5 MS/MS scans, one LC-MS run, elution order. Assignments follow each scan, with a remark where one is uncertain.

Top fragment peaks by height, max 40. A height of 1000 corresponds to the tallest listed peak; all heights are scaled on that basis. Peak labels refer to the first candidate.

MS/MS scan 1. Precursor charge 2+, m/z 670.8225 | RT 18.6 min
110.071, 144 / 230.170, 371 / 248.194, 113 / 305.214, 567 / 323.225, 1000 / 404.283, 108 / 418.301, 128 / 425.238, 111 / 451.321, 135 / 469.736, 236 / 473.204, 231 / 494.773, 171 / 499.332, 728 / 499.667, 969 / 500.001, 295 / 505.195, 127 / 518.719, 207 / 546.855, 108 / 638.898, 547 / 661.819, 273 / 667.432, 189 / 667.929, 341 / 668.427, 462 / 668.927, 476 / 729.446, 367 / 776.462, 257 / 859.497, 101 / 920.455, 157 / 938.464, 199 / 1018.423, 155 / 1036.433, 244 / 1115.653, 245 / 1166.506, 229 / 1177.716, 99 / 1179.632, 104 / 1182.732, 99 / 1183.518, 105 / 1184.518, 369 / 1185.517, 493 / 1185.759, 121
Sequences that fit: no confident match

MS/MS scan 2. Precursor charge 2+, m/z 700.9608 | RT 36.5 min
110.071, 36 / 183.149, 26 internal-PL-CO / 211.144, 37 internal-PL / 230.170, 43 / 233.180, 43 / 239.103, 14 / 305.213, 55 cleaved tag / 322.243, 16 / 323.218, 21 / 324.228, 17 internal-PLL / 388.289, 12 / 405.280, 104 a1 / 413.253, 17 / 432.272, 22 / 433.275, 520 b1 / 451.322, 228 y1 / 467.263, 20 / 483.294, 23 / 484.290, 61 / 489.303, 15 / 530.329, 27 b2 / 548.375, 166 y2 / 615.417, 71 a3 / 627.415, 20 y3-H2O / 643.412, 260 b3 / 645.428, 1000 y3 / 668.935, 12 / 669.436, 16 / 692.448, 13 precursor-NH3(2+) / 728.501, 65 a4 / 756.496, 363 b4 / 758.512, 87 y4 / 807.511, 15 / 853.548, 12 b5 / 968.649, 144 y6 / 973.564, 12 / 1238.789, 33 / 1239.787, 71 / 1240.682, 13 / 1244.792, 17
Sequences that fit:
1. [TMTpro]-QPLLPPK[TMTpro] 95%
Theoretical neutral mass: 1399.9048 Da
Matched intensity: 86%
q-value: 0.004
Source protein: Phosphatase and actin regulator 4 (Phactr4, Q501J7)

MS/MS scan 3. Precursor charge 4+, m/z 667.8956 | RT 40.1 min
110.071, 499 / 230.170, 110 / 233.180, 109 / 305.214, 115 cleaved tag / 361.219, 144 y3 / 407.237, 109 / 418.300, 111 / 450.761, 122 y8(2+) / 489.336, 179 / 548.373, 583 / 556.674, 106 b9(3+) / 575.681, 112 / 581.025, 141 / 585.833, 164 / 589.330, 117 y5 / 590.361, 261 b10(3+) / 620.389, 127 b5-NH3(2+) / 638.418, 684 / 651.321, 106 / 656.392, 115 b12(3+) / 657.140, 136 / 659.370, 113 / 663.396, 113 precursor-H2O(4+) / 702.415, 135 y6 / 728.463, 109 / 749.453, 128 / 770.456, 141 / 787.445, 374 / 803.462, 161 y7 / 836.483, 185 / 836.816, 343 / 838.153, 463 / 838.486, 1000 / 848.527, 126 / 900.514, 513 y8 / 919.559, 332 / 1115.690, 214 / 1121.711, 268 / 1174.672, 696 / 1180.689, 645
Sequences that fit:
1. [TMTpro]-YTRK[TMTpro]VPQVSTPTLVEVSR 85%
Theoretical neutral mass: 2667.5569 Da
Matched intensity: 20%
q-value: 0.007
Source protein: Albumin (ALB, P02769)

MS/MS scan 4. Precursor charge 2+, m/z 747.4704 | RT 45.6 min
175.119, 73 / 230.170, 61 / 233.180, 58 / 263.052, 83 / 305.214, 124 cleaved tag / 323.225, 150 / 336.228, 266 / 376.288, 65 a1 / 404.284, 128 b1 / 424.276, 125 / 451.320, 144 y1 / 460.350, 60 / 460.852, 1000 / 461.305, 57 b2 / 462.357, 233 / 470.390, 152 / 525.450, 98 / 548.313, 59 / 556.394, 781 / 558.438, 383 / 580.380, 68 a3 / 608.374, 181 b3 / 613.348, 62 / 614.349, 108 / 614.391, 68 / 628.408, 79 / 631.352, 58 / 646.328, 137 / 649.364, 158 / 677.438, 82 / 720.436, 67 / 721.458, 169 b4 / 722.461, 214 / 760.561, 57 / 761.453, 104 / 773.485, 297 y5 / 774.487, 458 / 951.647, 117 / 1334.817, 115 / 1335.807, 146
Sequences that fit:
1. [TMTpro]-VGFLPPAGK[TMTpro] 65%

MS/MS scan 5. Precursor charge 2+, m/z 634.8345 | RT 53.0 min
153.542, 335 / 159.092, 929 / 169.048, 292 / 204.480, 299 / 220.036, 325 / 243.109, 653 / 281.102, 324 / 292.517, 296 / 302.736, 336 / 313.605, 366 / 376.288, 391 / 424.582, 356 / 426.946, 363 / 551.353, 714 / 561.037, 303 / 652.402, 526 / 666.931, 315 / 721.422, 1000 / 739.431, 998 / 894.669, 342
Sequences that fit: unassigned

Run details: Taxonomy: Mus musculus. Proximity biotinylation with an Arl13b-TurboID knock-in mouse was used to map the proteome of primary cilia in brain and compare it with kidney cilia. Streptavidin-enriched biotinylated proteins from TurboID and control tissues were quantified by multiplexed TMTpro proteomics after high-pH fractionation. Sample details: extract: streptavidin-enriched biotinylated proteins; fraction: fraction 1. The enzyme used for digestion was trypsin. The technique used to fragment the peptides was HCD.